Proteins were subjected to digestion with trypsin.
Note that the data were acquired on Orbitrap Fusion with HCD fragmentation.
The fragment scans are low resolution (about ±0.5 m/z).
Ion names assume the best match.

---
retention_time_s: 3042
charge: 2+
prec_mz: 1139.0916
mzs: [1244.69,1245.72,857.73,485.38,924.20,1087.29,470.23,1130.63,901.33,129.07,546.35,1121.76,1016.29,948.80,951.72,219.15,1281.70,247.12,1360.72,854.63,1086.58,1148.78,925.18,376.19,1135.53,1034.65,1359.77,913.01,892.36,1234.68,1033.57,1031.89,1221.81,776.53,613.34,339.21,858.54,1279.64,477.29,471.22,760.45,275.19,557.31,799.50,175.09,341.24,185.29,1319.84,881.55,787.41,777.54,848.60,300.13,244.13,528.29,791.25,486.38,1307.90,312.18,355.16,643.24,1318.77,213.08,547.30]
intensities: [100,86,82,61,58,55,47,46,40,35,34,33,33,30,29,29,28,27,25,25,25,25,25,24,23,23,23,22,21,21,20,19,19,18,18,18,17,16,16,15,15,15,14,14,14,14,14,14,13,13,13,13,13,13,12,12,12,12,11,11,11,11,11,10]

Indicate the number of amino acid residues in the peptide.
Residues: 21.

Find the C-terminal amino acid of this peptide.
Lysine (K).

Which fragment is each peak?
y2 = 275.19 | y4 = 485.38 | y5 = 613.34 | y6 = 776.53 | y9 = 1033.57 | y11 = 1244.69 | y12 = 1359.77 | y16^2 = 857.73 | y17^2 = 901.33 | y18^2 = 951.72 | y19^2 = 1016.29 | b2 = 247.12 | b3 = 376.19 | b4 = 477.29 | y1-H2O = 129.07 | b5-H2O = 546.35 | b6-H2O = 643.24 | b8-H2O = 787.41 | a2 = 219.15 | y4+i = 486.38 | b5-H2O+i = 547.30 | y11+i = 1245.72

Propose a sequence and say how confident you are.
FVETSPSGLDPNASVYQPLKK
Certainty: 0.99
Alternatives: none

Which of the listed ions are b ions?
b2, b3 and b4.

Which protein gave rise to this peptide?
Macoilin (Maco1, Q7TQE6), residues 644 to 664.